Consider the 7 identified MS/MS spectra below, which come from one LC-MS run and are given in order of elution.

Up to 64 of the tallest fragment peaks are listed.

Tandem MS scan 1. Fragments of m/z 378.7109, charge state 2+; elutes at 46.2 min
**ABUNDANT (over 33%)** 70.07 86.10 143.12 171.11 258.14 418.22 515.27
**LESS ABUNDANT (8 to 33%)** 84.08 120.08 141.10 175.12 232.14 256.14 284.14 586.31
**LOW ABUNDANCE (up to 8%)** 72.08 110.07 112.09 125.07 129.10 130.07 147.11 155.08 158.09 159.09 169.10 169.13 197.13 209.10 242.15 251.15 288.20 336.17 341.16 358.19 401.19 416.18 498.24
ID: GLAPWGR
Match confidence: 0.99
Mods: none
Monoisotopic mass: 755.4079 Da
Explained intensity: 90%
Fragment assignments: a2 (143.12) | b2 (171.11) | y4^2 (258.14) | y4 (515.27) | immonium L/I (86.10) | immonium P (70.07) | y3 (418.22) | y5 (586.31) | y1 (175.12) | y2 (232.14) | internal PW (284.14) | internal AP-CO (141.10) | internal PW-CO (256.14) | immonium W (159.09) | b3 (242.15) | y3-NH3 (401.19) | internal AP (169.10) | y4-NH3 (498.24) | y1-NH3 (158.09) | immonium R-NH3 (112.09) | internal PWG (341.16)

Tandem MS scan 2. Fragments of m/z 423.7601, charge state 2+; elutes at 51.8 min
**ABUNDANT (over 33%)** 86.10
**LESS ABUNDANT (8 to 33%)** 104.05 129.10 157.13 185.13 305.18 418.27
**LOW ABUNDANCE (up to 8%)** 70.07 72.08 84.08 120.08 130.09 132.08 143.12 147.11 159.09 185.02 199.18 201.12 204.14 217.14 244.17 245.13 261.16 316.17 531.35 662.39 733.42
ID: LAMLITGK
Match confidence: 0.99
Mods: none
Monoisotopic mass: 845.5045 Da
Explained intensity: 86%
Fragment assignments: immonium L/I (86.10) | y3 (305.18) | a2 (157.13) | b2 (185.13) | immonium M (104.05) | y1-H2O (129.10) | y4 (418.27) | y5 (531.35) | y2 (204.14) | y6 (662.39) | internal ML-CO (217.14) | y1 (147.11) | internal ML (245.13) | immonium K-NH3 (84.08) | b3 (316.17) | y4-NH3^2 (201.12) | y1-NH3 (130.09)

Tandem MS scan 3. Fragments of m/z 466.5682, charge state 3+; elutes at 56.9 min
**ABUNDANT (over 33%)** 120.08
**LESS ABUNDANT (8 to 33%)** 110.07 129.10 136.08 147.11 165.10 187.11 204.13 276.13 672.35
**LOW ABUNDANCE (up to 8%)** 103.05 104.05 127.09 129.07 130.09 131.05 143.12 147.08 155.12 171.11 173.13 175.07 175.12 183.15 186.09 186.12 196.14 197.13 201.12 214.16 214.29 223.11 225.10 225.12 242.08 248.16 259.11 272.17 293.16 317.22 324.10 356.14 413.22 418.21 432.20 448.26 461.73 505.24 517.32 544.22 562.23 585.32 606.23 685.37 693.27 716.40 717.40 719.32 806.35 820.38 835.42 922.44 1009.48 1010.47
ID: FQLSSYSHMLGK
Match confidence: 0.99
Mods: none
Monoisotopic mass: 1396.6809 Da
Explained intensity: 71%
Fragment assignments: immonium F (120.08) | immonium Y (136.08) | y1-H2O (129.10) | b2 (276.13) | y2-NH3 (187.11) | y2 (204.13) | y6 (672.35) | y1 (147.11) | immonium H (110.07) | internal LG-CO (143.12) | y1-NH3 (130.09) | y9 (1009.48) | y3 (317.22) | y4 (448.26) | b2-NH3 (259.11) | internal LS-CO (173.13) | y5 (585.32) | y7 (835.42) | internal LS (201.12) | internal SHM (356.14) | y8 (922.44) | y2-H2O (186.12) | internal LG (171.11) | internal SS-CO (147.08) | internal SH (225.10) | y7^2 (418.21) | y9^2 (505.24) | y5^2 (293.16) | y8^2 (461.73) | internal SS (175.07) | immonium M (104.05)

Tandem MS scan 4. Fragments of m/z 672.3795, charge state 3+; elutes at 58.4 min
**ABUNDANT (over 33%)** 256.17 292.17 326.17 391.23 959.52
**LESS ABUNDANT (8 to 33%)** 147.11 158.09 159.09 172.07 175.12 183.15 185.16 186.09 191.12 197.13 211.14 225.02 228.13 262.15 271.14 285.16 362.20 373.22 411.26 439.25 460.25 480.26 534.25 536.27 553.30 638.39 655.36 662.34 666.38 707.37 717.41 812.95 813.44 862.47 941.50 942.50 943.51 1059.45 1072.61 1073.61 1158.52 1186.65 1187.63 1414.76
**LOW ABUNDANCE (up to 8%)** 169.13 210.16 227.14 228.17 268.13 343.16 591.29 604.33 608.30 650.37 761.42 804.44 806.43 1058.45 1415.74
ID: YKVPLDLNLPTVKGDNTK
Match confidence: 0.99
Mods: none
Monoisotopic mass: 2014.1099 Da
Explained intensity: 63%
Fragment assignments: y9 (959.52) | b3 (391.23) | b2 (292.17) | internal PLD (326.17) | internal PL-CO (183.15) | y15^2 (812.95) | internal PLDLN (553.30) | b3-H2O (373.22) | y5 (534.25) | y9^2 (480.26) | y10 isotope (1073.61) | y10 (1072.61) | precursor-H2O^3 (666.38) | y6 (662.34) | y11 (1186.65) | y1 (147.11) | internal PL (211.14) | y9-NH3 (942.50) | internal PLDL (439.25) | y8 (862.47) | internal LN (228.13) | y13 (1414.76) | internal LPTV (411.26) | y3 (362.20) | y9-H2O (941.50) | b8 (943.51) | internal VP (197.13) | y15-NH3^2 (804.44) | internal VP-CO (169.13) | y12^2 (650.37) | y7 (761.42) | internal KV (228.17) | internal DLN (343.16)

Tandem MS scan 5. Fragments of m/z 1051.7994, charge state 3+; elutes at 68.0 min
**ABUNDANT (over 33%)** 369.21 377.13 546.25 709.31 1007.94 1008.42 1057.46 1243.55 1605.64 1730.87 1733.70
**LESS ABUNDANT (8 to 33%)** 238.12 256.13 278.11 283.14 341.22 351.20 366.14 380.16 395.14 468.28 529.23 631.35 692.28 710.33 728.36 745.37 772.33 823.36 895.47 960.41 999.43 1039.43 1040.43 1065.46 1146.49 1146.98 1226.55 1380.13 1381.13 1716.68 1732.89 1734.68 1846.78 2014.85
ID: FSC[+57.0215]PGTLVYNPAIQSC[+57.0215]DWPHNYPC[+57.0215]RN
Match confidence: 0.90
Mods: carbamidomethylation on C3, carbamidomethylation on C16 and carbamidomethylation on C24
Monoisotopic mass: 3152.3691 Da
Explained intensity: 74%
Fragment assignments: y8 (1057.46) | y4 (546.25) | b3-H2O (377.13) | y16^2 (1007.94) | y9 (1243.55) | y5 (709.31) | internal PGTL (369.21) | y12 (1605.64) | y13 (1733.70) | y16 (2014.85) | internal PGT (256.13) | y6 (823.36) | internal PGTLV (468.28) | y18^2 isotope (1146.98) | y8^2 (529.23) | internal PGT-H2O (238.12) | y7 (960.41) | y14 (1846.78) | y16-NH3^2 (999.43) | y18^2 (1146.49) | y8-NH3 (1040.43) | internal PGTLVY (631.35) | internal YN (278.11) | b3 (395.14) | y13-NH3 (1716.68) | y23^2 (1380.13) | internal NPA (283.14) | y5-NH3 (692.28)

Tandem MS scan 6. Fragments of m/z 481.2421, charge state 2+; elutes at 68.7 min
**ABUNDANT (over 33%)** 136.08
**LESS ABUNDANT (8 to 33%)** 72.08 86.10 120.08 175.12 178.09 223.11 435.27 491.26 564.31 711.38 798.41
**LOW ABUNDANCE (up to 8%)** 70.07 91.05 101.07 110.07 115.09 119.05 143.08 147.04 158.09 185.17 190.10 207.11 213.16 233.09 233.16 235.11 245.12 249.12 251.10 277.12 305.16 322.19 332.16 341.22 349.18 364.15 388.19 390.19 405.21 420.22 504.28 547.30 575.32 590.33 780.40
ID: YSFEIFR
Match confidence: 0.99
Mods: none
Monoisotopic mass: 960.4705 Da
Explained intensity: 75%
Fragment assignments: immonium Y (136.08) | immonium F (120.08) | y5 (711.38) | y6 (798.41) | a2 (223.11) | immonium L/I (86.10) | y1 (175.12) | y4 (564.31) | y3 (435.27) | y2-NH3 (305.16) | internal SF-CO (207.11) | b2 (251.10) | y2 (322.19) | internal FE (277.12) | internal SF (235.11) | y1-NH3 (158.09) | internal SFE (364.15) | internal FE-CO (249.12) | b2-H2O (233.09) | y6-H2O (780.40)

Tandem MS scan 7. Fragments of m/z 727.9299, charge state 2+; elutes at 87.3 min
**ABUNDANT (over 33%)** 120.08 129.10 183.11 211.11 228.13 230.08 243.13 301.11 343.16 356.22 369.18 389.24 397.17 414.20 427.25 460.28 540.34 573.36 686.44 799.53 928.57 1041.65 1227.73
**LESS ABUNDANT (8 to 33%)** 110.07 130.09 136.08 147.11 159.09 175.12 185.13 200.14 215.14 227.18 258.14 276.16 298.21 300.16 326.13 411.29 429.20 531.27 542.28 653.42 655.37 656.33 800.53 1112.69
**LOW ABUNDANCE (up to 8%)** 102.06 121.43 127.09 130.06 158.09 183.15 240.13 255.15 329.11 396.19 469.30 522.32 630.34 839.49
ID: LNDALEILLALEK
Match confidence: 0.99
Mods: none
Monoisotopic mass: 1453.8392 Da
Explained intensity: 73%
Fragment assignments: b3 (343.16) | y8 (928.57) | b2 (228.13) | y4 (460.28) | y9 (1041.65) | y6 (686.44) | internal NDA (301.11) | y7 (799.53) | y5 (573.36) | y1-H2O (129.10) | y3 (389.24) | b4 (414.20) | internal ND (230.08) | internal ALEI (427.25) | b4-NH3 (397.17) | b2-NH3 (211.11) | internal LE (243.13) | y11 (1227.73) | internal LEI (356.22) | y2 (276.16) | y1 (147.11) | internal LE-CO (215.14) | y2-H2O (258.14) | a2 (200.14) | internal AL (185.13) | internal LLA (298.21) | internal ILLA (411.29) | y10 (1112.69) | y1-NH3 (130.09) | internal DAL (300.16) | internal DALE (429.20) | b3-NH3 (326.13) | internal IL (227.18) | b6 (656.33) | b4-H2O (396.19) | immonium E (102.06) | internal LEIL (469.30)

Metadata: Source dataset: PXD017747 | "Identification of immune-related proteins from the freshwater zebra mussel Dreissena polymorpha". The origin of the sample is Dreissena polymorpha. Peptides were generated by digestion with trypsin. For these measurements the instrument was Q Exactive HF.